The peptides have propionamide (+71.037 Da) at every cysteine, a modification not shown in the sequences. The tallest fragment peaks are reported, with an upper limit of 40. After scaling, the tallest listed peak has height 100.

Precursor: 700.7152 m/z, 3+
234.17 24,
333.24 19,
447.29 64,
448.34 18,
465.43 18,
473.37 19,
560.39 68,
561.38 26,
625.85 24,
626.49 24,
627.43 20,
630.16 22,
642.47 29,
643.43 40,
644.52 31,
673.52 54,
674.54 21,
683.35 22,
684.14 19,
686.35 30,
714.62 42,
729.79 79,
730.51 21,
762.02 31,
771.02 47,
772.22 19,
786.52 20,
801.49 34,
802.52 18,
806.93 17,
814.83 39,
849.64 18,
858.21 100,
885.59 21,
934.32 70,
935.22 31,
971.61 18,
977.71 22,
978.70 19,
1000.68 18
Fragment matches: 234.17: y(2) | 333.24: y(3) | 447.29: y(4) | 448.34: y(4) isotope | 465.43: y(8)^2+ | 473.37: b(5) | 560.39: y(5) | 561.38: y(5) isotope | 643.43: b(7) | 673.52: y(6) | 674.54: y(6) isotope | 686.35: y(12)^2+ | 714.62: b(14)^2+ | 729.79: y(13)^2+ | 730.51: b(8) | 762.02: b(15)-H2O^2+ | 771.02: b(15)^2+ | 801.49: y(7) | 802.52: y(7) isotope | 814.83: y(15)^2+ | 858.21: y(16)^2+ | 934.32: b(18)^2+ | 971.61: b(10) or y(18)^2+ | 977.71: b(19)^2+ | 1000.68: y(9)
Sequences that fit:
1) ASNLSGLSLQEAQQILNVSK [99%]
Modifications: none
Chemical formula: C89H154N26O32
Calculated mass: 2099.1222 Da
Mass error: +0.7 ppm
Backbone bonds with an ion: 13 of 19
Observed mass: 2099.124 Da

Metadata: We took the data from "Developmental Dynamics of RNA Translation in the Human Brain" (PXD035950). Derived from Homo sapiens. The digest was prepared with trypsin. Fragmentation: CID; instrument: LTQ Orbitrap Velos. The fragment scans are low resolution (about ±0.5 m/z).